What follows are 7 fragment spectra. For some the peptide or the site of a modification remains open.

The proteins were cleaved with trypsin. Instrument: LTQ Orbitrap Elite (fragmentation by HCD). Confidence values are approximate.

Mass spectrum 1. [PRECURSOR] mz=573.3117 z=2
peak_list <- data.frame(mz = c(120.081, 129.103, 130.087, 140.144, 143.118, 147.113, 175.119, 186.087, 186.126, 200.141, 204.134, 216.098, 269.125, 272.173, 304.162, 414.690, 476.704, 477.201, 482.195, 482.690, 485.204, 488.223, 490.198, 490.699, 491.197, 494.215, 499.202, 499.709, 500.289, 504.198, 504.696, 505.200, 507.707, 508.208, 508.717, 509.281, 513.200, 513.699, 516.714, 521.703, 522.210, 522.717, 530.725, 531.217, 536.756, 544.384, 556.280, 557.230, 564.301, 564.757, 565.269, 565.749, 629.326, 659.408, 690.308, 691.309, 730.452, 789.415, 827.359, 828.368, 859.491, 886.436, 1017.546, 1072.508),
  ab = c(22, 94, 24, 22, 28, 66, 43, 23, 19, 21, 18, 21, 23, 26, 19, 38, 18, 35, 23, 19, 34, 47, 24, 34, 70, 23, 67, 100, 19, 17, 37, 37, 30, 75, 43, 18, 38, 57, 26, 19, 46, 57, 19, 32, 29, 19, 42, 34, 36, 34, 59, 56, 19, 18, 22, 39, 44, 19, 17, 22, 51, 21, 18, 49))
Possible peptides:
1. AGSAEADK[Carbamidomethyl]VIK (moderate)
Precursor neutral mass: 1144.609 Da
Peak annotations: 147.113 = y1, 544.384 = y4, 659.408 = y5, 730.452 = y6, 859.491 = y7, 1017.546 = y9, 509.281 = y9^2, 216.098 = b3, 886.436 = b9, 129.103 = y1-18, 130.087 = y1-17, 269.125 = b4-18, 564.301 = parent-18^2

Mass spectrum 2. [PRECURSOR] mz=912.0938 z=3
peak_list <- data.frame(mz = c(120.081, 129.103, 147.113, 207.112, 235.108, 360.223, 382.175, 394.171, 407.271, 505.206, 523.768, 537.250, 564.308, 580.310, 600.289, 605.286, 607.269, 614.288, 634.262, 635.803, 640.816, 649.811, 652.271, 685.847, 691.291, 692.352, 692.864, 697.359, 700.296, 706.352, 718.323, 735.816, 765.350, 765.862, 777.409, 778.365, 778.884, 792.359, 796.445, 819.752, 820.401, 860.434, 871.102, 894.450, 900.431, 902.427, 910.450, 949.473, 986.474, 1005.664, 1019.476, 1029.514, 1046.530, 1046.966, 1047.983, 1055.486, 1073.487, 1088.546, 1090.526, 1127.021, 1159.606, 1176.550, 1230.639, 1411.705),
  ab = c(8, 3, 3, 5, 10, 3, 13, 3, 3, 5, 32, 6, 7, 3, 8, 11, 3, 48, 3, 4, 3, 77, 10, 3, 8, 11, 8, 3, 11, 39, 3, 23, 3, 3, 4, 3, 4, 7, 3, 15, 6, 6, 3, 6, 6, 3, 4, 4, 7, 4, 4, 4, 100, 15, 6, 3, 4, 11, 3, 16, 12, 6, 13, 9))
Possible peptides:
1. AYFVC[Carbamidomethyl]GGC[Carbamidomethyl]VYSVGRPC[Carbamidomethyl]ASQPGEIAK at M+1 (strong)
Precursor neutral mass: 2733.260 Da (M+1 peak)
Peak annotations: 147.113 = y1, 685.847 = y13^2, 860.434 = y16^2, 1127.021 = y21^2, 1176.550 = y22^2, 235.108 = b2, 382.175 = b3, 129.103 = y1-18, 207.112 = a2, 120.081 = Imm-F

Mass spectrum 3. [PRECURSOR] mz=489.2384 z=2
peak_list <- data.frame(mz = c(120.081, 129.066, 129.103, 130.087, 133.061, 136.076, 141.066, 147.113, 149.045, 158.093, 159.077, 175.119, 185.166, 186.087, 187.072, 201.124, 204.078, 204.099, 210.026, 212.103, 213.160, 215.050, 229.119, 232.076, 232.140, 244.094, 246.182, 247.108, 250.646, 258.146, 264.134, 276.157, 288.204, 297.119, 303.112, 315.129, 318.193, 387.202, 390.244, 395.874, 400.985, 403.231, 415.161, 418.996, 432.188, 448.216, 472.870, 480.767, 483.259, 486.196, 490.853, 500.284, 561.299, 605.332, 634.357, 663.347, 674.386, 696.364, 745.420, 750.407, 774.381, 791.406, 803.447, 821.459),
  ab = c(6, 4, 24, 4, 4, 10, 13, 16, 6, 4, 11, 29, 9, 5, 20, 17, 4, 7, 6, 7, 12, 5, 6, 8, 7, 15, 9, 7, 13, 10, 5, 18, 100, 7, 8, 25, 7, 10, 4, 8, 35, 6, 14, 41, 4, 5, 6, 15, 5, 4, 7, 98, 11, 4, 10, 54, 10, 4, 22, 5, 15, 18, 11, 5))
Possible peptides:
1. AN[Deamidated]QYPDLR (very strong)
Precursor neutral mass: 976.462 Da
Peak annotations: 175.119 = y1, 288.204 = y2, 403.231 = y3, 500.284 = y4, 250.646 = y4^2, 663.347 = y5, 791.406 = y6, 187.072 = b2, 315.129 = b3, 158.093 = y1-17, 483.259 = y4-17, 774.381 = y6-17, 387.202 = y6-18^2, 297.119 = b3-18, 159.077 = a2, 201.124 = internal DL-28, 229.119 = internal DL, 244.094 = internal N[Deamidated]Q, 136.076 = Imm-Y

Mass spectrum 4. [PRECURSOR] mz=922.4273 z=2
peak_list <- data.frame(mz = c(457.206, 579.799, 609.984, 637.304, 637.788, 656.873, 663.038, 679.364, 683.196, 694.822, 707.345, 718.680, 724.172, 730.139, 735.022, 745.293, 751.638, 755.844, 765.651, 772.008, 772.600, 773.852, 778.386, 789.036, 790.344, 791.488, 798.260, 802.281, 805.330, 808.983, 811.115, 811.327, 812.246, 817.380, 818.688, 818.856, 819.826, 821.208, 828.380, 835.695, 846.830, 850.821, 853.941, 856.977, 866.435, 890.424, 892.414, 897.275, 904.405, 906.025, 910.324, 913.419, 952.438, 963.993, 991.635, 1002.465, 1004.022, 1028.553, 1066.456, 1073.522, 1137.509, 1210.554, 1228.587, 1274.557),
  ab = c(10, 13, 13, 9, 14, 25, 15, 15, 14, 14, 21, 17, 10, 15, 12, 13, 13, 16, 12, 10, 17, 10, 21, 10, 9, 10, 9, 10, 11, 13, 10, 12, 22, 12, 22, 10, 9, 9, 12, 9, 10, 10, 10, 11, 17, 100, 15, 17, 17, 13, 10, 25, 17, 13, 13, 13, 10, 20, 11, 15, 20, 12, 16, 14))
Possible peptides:
1. AGEAGALHAC[Propionamide]PM[Oxidation]PSSTTR (weak)
Precursor neutral mass: 1842.840 Da
Peak annotations: 892.414 = y8, 1066.456 = y9, 1137.509 = y10, 1274.557 = y11, 637.788 = y11^2, 457.206 = b6, 707.345 = b8, 778.386 = b9, 952.438 = b10, 1002.465 = y9-64, 890.424 = parent-64^2, 913.419 = parent-18^2

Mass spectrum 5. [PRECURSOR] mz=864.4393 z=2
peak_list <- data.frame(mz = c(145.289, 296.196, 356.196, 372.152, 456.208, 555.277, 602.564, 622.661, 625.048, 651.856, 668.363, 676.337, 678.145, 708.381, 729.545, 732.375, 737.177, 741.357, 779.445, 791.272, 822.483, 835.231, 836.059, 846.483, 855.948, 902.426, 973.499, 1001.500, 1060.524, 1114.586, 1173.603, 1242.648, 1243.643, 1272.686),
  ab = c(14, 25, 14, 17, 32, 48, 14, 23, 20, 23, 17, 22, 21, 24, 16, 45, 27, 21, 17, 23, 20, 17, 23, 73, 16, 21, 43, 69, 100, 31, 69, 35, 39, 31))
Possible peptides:
1. EGANIQIVENGQEVAR at M+1 (strong)
Precursor neutral mass: 1726.864 Da (M+1 peak)
Peak annotations: 902.426 = y8, 1001.500 = y9, 1114.586 = y10, 1242.648 = y11, 372.152 = b4, 1243.643 = y11 M+1

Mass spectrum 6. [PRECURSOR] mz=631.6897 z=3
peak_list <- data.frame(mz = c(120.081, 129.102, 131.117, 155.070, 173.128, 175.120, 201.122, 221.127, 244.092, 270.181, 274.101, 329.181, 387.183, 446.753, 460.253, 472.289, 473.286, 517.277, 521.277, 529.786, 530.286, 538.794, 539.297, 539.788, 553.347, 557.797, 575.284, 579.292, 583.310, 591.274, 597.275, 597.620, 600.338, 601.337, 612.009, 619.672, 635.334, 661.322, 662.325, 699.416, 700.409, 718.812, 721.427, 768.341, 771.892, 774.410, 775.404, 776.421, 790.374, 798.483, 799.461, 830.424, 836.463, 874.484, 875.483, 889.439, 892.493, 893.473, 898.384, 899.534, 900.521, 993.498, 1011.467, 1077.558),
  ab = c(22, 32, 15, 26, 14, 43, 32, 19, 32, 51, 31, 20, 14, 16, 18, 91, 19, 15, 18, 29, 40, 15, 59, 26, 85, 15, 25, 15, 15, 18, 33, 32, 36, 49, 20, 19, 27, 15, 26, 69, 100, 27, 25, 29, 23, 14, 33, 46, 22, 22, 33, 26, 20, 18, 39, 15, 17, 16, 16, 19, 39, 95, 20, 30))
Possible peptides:
1. RPVTVPAN[Deamidated]GTTVVQPSLR (strong)
Precursor neutral mass: 1892.047 Da
Peak annotations: 175.120 = y1, 472.289 = y4, 600.338 = y5, 699.416 = y6, 798.483 = y7, 899.534 = y8, 553.347 = b5, 721.427 = b7, 836.463 = b8, 893.473 = b9, 875.483 = b9-18, 1077.558 = b11-18, 539.297 = b11-18^2, 539.788 = b11-17^2, 244.092 = internal AN[Deamidated]G, 274.101 = internal N[Deamidated]GT

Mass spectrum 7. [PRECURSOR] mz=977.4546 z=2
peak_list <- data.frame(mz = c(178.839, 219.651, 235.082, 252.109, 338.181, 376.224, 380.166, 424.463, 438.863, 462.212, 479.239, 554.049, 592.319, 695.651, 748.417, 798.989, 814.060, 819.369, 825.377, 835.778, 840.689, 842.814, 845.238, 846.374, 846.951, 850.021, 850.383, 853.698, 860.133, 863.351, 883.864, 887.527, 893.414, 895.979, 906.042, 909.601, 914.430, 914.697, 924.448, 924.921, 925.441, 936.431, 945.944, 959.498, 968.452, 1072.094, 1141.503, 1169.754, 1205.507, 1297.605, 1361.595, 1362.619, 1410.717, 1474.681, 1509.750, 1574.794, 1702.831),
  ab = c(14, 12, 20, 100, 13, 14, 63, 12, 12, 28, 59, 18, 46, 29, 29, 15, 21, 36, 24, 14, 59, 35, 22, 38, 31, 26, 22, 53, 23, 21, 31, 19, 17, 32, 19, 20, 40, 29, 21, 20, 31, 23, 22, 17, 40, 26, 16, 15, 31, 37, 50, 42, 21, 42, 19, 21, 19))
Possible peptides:
1. NHQVIGVSEM[Oxidation]YSSESAAK at M+1 (strong)
Precursor neutral mass: 1952.895 Da (M+1 peak)
Peak annotations: 376.224 = y4, 1205.507 = y11, 1474.681 = y14, 252.109 = b2, 380.166 = b3, 479.239 = b4, 592.319 = b5, 748.417 = b7, 1361.595 = b12, 825.377 = y8-17, 1141.503 = y11-64, 1297.605 = y13-64, 1509.750 = y15-64, 235.082 = b2-17, 462.212 = b4-17, 968.452 = parent-17^2